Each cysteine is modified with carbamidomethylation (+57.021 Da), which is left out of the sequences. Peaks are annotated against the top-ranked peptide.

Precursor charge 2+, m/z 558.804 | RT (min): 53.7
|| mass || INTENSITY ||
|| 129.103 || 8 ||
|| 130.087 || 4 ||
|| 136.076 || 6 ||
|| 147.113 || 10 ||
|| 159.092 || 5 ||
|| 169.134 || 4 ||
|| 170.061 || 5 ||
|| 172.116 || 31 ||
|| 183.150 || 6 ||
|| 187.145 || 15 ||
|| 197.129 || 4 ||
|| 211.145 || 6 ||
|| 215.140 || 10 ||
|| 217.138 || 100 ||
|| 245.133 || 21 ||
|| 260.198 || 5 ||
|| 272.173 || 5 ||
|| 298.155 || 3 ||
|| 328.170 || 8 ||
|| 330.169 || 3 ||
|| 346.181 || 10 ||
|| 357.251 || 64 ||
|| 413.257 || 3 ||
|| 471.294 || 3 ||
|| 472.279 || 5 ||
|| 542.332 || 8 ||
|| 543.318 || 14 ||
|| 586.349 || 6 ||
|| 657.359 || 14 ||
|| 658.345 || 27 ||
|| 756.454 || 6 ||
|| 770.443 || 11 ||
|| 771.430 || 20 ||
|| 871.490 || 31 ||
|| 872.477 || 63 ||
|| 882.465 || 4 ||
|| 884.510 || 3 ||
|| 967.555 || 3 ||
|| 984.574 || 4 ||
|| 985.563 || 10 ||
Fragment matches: 129.10 [y1-H2O]; 130.09 [y1-NH3]; 147.11 [y1]; 183.15 [internal PL-CO]; 187.15 [internal LT-CO]; 197.13 [internal LT-H2O]; 211.15 [internal PL]; 215.14 [internal LT]; 217.14 [a2]; 245.13 [b2]; 260.20 [y2]; 328.17 [b3-H2O]; 330.17 [internal TLD]; 346.18 [b3]; 357.25 [y3]; 472.28 [y4]; 543.32 [y5]; 658.35 [y6]; 771.43 [y7]; 872.48 [y8]; 967.56 [y9-H2O]; 985.56 [y9]
Candidate: MLTLDAN[Deamidated]PLK (prob. 99%)
Mods: deamidation on N7; Chemical formula: C49H85N11O16S; Matched intensity: 73%; Cleavages seen: 9 of 9; Organism: Homo sapiens

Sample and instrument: Organism of origin: Homo sapiens. Digest: trypsin. Precursors were fragmented using HCD.